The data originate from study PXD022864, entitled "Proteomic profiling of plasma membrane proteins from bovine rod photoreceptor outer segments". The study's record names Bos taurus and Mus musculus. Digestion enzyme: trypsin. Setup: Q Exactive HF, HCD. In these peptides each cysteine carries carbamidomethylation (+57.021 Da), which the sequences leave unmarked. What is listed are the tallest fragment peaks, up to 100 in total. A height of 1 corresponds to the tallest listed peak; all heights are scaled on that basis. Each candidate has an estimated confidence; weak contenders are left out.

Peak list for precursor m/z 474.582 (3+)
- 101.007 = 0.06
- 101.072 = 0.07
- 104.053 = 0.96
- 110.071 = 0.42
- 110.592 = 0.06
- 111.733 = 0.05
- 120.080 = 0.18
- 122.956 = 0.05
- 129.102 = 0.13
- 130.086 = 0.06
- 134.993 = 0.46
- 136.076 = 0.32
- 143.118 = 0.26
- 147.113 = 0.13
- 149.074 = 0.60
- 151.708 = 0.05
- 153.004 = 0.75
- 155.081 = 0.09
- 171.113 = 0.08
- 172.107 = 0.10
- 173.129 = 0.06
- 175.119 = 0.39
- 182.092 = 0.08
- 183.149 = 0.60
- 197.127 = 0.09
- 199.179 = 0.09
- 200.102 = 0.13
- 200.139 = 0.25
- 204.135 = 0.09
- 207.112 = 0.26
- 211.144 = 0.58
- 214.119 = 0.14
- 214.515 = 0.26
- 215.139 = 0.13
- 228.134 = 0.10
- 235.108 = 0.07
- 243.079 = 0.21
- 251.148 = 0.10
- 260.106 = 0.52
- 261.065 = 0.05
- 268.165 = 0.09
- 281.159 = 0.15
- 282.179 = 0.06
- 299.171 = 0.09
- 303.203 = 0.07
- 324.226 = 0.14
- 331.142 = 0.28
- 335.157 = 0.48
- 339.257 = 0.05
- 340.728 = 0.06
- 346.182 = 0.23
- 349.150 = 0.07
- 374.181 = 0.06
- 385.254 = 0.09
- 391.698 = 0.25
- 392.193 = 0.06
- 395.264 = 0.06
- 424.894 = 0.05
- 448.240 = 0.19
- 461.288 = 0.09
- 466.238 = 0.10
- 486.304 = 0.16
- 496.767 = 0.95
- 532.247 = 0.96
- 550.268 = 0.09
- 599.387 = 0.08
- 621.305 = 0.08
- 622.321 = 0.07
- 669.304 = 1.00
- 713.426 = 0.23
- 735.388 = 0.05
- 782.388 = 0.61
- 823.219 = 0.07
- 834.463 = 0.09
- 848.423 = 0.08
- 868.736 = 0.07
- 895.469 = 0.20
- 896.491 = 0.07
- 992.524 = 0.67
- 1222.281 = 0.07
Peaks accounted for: 175.119 -> y(1); 346.182 -> y(3); 532.247 -> y(5); 669.304 -> y(6); 335.157 -> y(6)^2+; 782.388 -> y(7); 391.698 -> y(7)^2+; 895.469 -> y(8); 448.240 -> y(8)^2+; 992.524 -> y(9); 496.767 -> y(9)^2+; 260.106 -> b(2); 331.142 -> b(3); 243.079 -> b(2)-17; 143.118 -> int(AV-28); 171.113 -> int(AV); 172.107 -> int(QA-28); 183.149 -> int(PL-28); 197.127 -> int(VP); 200.102 -> int(QA); 211.144 -> int(PL); 251.148 -> int(LH); 268.165 -> int(AVP); 299.171 -> int(QAV); 324.226 -> int(PLL); 461.288 -> int(PLLH); 101.072 -> immonium Q; 104.053 -> immonium M; 110.071 -> immonium H
Possible identities: {"MQAVPLLHGEGNR": 0.65, "MQAVPILHGEGNR": 0.30}
These differ only by I and L, which have the same mass.
Observed mass: 1420.724 Da